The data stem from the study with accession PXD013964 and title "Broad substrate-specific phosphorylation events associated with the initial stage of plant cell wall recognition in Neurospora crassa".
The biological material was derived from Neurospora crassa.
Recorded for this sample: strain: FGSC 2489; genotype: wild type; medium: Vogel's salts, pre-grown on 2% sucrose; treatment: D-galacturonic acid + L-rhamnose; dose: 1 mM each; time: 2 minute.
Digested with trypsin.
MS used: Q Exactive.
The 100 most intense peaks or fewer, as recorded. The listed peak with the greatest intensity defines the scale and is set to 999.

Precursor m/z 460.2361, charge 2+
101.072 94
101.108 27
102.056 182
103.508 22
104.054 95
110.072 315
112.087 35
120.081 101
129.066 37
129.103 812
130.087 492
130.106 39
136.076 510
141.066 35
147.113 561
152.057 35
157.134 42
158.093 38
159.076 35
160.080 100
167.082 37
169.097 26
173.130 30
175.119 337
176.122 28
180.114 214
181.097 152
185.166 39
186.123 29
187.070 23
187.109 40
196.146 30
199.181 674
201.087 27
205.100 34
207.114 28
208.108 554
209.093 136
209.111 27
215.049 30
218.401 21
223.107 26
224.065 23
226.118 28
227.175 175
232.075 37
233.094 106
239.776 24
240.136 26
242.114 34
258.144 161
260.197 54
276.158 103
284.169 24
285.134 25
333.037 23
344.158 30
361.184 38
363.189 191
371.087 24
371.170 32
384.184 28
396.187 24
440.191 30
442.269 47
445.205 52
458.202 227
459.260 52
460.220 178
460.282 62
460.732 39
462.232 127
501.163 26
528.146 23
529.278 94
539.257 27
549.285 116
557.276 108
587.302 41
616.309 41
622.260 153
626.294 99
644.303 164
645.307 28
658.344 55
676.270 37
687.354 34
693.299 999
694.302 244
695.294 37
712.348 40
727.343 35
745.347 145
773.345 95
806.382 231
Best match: IIAC[+57.0215]TGER
Conf.: 99%
Competing matches: nothing close
Modifications: carbamidomethylation on C4
Share of listed intensity explained: 33%
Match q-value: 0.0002
Protein: Protein-lysine N-methyltransferase EFM5 (EFM5, Q7S4V4)
Residues: 195-202
Precursor neutral mass: 918.458 Da
Residues whose order the peaks leave open: none
Peaks accounted for: imm E = 102.056 | imm R-17 = 112.087 | y1-17 = 158.093 | y1 = 175.119 | y1+i = 176.122 | a2 = 199.181 | y4-17^2 = 223.107 | b2 = 227.175 | y3-17 = 344.158 | y3 = 361.184 | y4-17 = 445.205 | y4 = 462.232 | b6 = 616.309 | y5 = 622.260 | y6-17 = 676.270 | y6 = 693.299 | y6+i = 694.302 | b7-18 = 727.343 | b7 = 745.347 | y7 = 806.382